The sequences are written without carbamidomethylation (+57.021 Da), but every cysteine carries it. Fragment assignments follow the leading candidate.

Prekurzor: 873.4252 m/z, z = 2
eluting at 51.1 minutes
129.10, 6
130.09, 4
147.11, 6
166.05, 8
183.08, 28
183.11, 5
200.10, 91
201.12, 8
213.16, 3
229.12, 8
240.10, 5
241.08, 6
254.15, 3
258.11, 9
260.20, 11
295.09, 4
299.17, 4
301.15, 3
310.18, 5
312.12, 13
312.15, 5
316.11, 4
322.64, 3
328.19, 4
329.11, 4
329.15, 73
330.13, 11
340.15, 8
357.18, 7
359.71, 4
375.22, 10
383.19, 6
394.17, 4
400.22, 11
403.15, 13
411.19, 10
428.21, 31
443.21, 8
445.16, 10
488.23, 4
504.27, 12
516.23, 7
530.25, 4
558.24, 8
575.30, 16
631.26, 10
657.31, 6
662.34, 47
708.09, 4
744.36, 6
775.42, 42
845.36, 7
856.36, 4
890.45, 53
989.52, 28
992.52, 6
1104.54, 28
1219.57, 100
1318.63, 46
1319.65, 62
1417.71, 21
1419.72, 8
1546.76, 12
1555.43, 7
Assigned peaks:
147.11 y1 +K
260.20 y2 +I
375.22 y3 +D
504.27 y4 +E
575.30 y5 +A
662.34 y6 +S
775.42 y7 +I
890.45 y8 +D
989.52 y9 +V
1104.54 y10 +D
1219.57 y11 +D
1318.63 y12 +V
1417.71 y13 +V
1546.76 y14 +E
200.10 b2 +AQ
329.15 b3 +E
428.21 b4 +V
129.10 y1-H2O
130.09 y1-NH3
183.08 b2-NH3
312.12 b3-NH3
411.19 b4-NH3
301.15 a3
400.22 a4
183.11 int IS-H2O
201.12 int IS
229.12 int EV
240.10 int QE-H2O
258.11 int QE
310.18 int EVV-H2O
316.11 int AED
328.19 int EVV
330.13 int VDD
357.18 int QEV
403.15 int SAED
443.21 int EVVD
445.16 int DDVD
Call: AQEVVDDVDISAEDIK 99%
Molecular formula: C73H120N18O31; Calculated mass: 1744.8367 Da; Matched intensity: 80%; Backbone bonds with an ion: 14 of 15; Protein match: Asr2p (ASR2, A0A1D8PTU7); Residues: 145-160; Organism: Candida albicans

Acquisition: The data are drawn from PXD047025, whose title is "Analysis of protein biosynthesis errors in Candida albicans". Organism: Candida albicans. The sample: strain: T0; genotype: wild type; material: cells; medium: YPD; time: exponential phase (OD 1.0-1.5). The digesting enzyme was trypsin. What were the spectra measured on? Q Exactive.